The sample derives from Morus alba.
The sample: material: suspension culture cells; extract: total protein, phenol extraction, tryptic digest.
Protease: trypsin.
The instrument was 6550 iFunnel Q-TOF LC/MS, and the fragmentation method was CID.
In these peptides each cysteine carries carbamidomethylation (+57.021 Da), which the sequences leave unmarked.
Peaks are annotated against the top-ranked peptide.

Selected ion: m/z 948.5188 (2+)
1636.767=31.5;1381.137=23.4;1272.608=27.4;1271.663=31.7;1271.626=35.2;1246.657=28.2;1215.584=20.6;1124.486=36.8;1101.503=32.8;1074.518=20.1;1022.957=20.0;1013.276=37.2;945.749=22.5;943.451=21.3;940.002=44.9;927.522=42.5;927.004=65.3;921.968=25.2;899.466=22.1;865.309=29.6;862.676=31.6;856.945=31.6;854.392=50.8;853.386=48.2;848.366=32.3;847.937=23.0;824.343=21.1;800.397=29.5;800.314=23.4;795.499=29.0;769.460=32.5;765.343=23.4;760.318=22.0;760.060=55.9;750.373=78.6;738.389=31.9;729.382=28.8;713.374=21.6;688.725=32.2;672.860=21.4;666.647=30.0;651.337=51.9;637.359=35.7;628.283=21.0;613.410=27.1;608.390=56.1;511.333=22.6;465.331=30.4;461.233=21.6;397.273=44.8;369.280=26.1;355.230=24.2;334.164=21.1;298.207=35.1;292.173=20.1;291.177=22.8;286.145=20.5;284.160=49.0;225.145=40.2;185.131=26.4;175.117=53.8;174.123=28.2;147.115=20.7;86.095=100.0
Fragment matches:
L/I immonium	86.095
y14 2+	750.373
y6	651.337
y8 isotope	854.392
y8	853.386
p-NH3 2+	940.002
b4	397.273
y12	1271.626
b3	298.207
y10	1101.503
y7	738.389
b8	795.499
b2	185.131
y16-NH3 2+	847.937
y1	147.115
Interpretation: LALVGK(+43.01)GLTFDSGGYNIK (0.40)
Observed mass: 1895.023 Da